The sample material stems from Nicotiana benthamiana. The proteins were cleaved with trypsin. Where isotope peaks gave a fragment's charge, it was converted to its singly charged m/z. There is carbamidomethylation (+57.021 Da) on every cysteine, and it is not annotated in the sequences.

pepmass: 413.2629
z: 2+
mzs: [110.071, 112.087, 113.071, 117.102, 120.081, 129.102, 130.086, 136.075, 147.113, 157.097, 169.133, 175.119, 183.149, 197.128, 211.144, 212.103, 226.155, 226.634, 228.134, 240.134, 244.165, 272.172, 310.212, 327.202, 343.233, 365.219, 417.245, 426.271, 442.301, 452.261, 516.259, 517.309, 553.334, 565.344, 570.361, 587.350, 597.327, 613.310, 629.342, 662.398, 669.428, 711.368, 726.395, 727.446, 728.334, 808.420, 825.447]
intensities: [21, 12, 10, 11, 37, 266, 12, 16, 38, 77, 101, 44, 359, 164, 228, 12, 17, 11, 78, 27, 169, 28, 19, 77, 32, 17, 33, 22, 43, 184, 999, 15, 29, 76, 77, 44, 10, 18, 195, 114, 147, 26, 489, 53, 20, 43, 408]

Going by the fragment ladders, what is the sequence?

Precursor: m/z 413.2629; charge: 2+; neutral mass: 824.511 Da.

Start at 19.018 (water plus a proton) and follow the y series from the C-terminus:
y1 147.113: +128.095 = K
y2 244.165: +97.052 = P
y3 343.233: +99.068 = V
y4 442.301: +99.068 = V
y5 570.361: +128.060 = Q
y6 669.428: +99.067 = V
From the end of the y ladder to the whole peptide (MH+): 156.09 = possibly R, or G + V (order not shown)

Combined: [gap 156.09]VQVVPK. These steps give only the mass of each gap.

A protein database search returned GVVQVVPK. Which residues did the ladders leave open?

156.09 Da is GV, whose residues add up to 156.090.
The whole peptide comes to 824.512 Da, against 824.511 measured.

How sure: 0.99
Fragment matches: 147.113 -> y1, 244.165 -> y2, 343.233 -> y3, 442.301 -> y4, 570.361 -> y5, 669.428 -> y6, 157.097 -> b2, 130.086 -> y1-NH3, 226.155 -> y2-H2O, 553.334 -> y5-NH3, 129.102 -> a2, 327.202 -> internal-VVQ, 426.271 -> internal-VVQV